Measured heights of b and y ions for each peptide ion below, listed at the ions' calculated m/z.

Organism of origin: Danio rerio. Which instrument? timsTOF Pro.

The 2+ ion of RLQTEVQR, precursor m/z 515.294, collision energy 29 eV
[270.19,39] [b2]
[303.18,37] [y2]
[398.25,74] [b3]
[402.25,100] [y3]
[499.30,81] [b4]
[531.29,48] [y4]
[628.34,100] [b5]
[632.34,87] [y5]
[727.41,100] [b6]
[760.39,57] [y6]
[855.47,100] [b7]
[873.48,67] [y7]

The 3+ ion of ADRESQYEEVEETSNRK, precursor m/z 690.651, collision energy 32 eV
[303.17,100] [y5 2+]
[343.17,25] [b3]
[344.16,39] [b6 2+]
[425.69,43] [b7 2+]
[472.22,37] [b4]
[481.75,51] [y8 2+]
[490.21,35] [b8 2+]
[504.29,48] [y4]
[546.27,52] [y9 2+]
[554.73,43] [b9 2+]
[604.26,37] [b10 2+]
[605.34,49] [y5]
[610.79,20] [y10 2+]
[668.79,35] [b11 2+]
[687.31,38] [b6]
[692.32,9] [y11 2+]
[733.31,33] [b12 2+]
[734.38,63] [y6]
[850.37,7] [b7]
[863.42,64] [y7]
[864.39,25] [y14 2+]
[962.49,37] [y8]
[979.41,10] [b8]
[1091.53,22] [y9]
[1108.45,9] [b9]
[1220.58,30] [y10]

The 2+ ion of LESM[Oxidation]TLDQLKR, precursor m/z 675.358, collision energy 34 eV
[243.13,12] [b2]
[303.21,17] [y2]
[330.17,45] [b3]
[416.30,28] [y3]
[477.20,31] [b4]
[544.36,59] [y4]
[578.25,20] [b5]
[659.38,100] [y5]
[691.33,8] [b6]
[772.47,14] [y6]
[806.36,11] [b7]
[873.52,31] [y7]
[934.42,11] [b8]
[1020.55,10] [y8]
[1107.58,10] [y9]
[1236.63,5] [y10]

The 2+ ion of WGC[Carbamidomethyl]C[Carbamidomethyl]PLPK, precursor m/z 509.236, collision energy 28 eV
[244.17,74] [y2]
[357.25,44] [y3]
[404.14,65] [b3]
[454.30,66] [y4]
[564.17,56] [b4]
[614.33,41] [y5]
[661.22,72] [b5]
[774.31,26] [b6]
[774.36,94] [y6]
[831.39,100] [y7]
[871.36,10] [b7]

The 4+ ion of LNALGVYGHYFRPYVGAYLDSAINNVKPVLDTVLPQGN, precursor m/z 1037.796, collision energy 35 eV
[299.17,8] [b3]
[318.14,15] [y3]
[415.19,100] [y4]
[469.28,14] [b5]
[528.28,42] [y5]
[568.35,14] [b6]
[627.35,13] [y6]
[696.36,7] [b12 2+]
[728.39,3] [y7]
[731.41,4] [b7]
[788.43,10] [b8]
[925.49,28] [b9]
[956.50,7] [y9]
[1271.15,8] [b23 2+]
[1280.72,3] [y12]
[1379.23,20] [y26 2+]
[1596.84,3] [b29 2+]

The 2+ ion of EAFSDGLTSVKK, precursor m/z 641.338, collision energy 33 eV
[374.28,16] [y3]
[461.31,55] [y4]
[550.21,21] [b5]
[562.36,93] [y5]
[607.24,20] [b6]
[675.44,16] [y6]
[720.32,50] [b7]
[732.46,59] [y7]
[847.49,89] [y8]
[934.52,100] [y9]
[1081.59,66] [y10]

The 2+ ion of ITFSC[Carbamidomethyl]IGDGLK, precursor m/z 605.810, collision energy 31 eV
[432.25,62] [y4]
[489.27,71] [y5]
[602.35,21] [y6]
[849.41,100] [y8]
[996.48,67] [y9]
[1097.53,48] [y10]

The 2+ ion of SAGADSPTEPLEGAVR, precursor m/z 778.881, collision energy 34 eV
[345.22,16] [y3]
[402.16,48] [b5]
[489.19,40] [b6]
[531.29,18] [y5]
[687.29,34] [b8]
[741.43,100] [y7]
[816.34,20] [b9]
[870.47,8] [y8]
[971.52,19] [y9]
[1068.57,22] [y10]
[1155.52,7] [b12]
[1155.60,31] [y11]

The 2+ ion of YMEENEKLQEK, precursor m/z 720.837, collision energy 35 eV
[276.16,90] [y2]
[295.11,95] [b2]
[404.21,100] [y3]
[424.15,84] [b3]
[517.30,47] [y4]
[553.20,54] [b4]
[645.39,38] [y5]
[667.24,46] [b5]
[774.44,66] [y6]
[796.28,30] [b6]
[888.48,70] [y7]
[924.38,24] [b7]
[1017.52,86] [y8]
[1037.46,23] [b8]
[1146.56,63] [y9]
[1165.52,27] [b9]
[1277.60,14] [y10]

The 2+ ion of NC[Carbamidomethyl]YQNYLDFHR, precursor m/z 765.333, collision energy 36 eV
[275.08,57] [b2]
[312.18,29] [y2]
[438.14,40] [b3]
[459.25,82] [y3]
[566.20,92] [b4]
[574.27,100] [y4]
[680.25,35] [b5]
[687.36,95] [y5]
[843.31,33] [b6]
[850.42,42] [y6]
[956.39,11] [b7]
[964.46,58] [y7]
[1071.42,5] [b8]
[1092.52,17] [y8]
[1255.59,27] [y9]